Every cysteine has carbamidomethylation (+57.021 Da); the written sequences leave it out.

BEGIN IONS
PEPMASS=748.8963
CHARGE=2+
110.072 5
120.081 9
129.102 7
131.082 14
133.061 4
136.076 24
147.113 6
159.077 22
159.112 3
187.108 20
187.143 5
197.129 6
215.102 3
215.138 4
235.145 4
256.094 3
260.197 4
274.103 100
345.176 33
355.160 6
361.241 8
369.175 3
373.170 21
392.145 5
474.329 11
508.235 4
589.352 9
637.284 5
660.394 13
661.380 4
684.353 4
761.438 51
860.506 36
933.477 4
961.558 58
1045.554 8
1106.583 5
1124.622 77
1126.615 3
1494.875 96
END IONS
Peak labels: 274.103 -> b3, 1124.622 -> y10, 961.558 -> y9, 761.438 -> y7, 860.506 -> y8, 345.176 -> a4, 136.076 -> imm Y, 159.077 -> b2, 373.170 -> b4, 187.108 -> int. DV-CO, 131.082 -> a2, 660.394 -> y6, 474.329 -> y4, 589.352 -> y5, 361.241 -> y3, 129.102 -> y1-H2O, 147.113 -> y1, 197.129 -> int. LT-H2O, 355.160 -> b4-H2O, 187.143 -> int. LT-CO, 637.284 -> b6, 260.197 -> y2, 215.138 -> int. LT, 256.094 -> b3-H2O, 215.102 -> int. DV
Putative peptide: SADVYTVTADLTIK (confidence 0.99)
Calculated monoisotopic mass: 1495.7770 Da
Precursor error: +0.7 ppm
Share of listed intensity explained: 77%
Bonds covered: 12 of 13
Observed mass: 1495.778 Da
Order not shown by the fragments: S1-A2

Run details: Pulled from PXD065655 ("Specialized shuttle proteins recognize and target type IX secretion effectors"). Sample: Flavobacterium johnsoniae. The sample: strain: CJ1827 (streptomycin-resistant derivative of ATCC 17061); material: cell lysate; medium: Casitone Yeast Extract (CYE); extract: anti-GFP co-immunoprecipitation after DSSO cross-linking. Digestion enzyme: trypsin. Spectrometer: Q Exactive Plus. Fragment m/z values are singly charged equivalents where a charge could be assigned, and as recorded otherwise.